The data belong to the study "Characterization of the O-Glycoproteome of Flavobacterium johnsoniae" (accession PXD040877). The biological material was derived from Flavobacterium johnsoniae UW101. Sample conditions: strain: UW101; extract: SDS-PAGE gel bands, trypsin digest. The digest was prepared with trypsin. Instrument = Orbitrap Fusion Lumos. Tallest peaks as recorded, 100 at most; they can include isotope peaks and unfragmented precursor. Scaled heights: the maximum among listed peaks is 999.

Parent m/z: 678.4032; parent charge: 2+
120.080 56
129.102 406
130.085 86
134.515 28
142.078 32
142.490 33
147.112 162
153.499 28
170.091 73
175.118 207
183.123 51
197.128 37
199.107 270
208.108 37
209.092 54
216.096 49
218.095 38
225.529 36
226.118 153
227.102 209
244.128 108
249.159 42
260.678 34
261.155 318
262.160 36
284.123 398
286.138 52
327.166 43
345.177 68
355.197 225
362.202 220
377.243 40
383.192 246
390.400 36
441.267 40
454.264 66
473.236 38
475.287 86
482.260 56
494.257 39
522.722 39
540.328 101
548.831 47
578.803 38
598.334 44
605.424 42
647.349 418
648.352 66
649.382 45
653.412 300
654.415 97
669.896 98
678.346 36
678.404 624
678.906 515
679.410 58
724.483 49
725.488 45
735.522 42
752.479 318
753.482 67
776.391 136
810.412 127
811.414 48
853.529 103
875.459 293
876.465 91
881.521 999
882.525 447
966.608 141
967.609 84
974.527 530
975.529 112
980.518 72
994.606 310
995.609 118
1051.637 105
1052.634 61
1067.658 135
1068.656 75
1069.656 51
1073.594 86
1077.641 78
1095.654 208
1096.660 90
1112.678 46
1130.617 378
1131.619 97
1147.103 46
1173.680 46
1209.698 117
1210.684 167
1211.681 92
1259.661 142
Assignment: [Delta:H(2)C(2)]-RFPIIVEITNK - 60%
Observed mass: 1354.792 Da
Fragment matches:
120.080  immonium F
129.102  y1-H2O
130.085  y1-NH3
147.112  y1
183.123  b1
244.128  y2-NH3
261.155  y2
262.160  y2 13C
345.177  y3-NH3
362.202  y3
441.267  b7++
475.287  y4
540.328  b4
653.412  b5
654.415  b5 13C
669.896  precursor-NH3++
678.404  precursor++
678.906  precursor++ 13C
679.410  precursor++ 13C2
724.483  a6
725.488  a6 13C
752.479  b6
753.482  b6 13C
853.529  a7
881.521  b7
882.525  b7 13C
966.608  a8
967.609  a8 13C
994.606  b8
995.609  b8 13C
1067.658  a9
1068.656  a9 13C
1069.656  a9 13C2
1077.641  b9-H2O
1095.654  b9
1096.660  b9 13C
1173.680  y10
1209.698  b10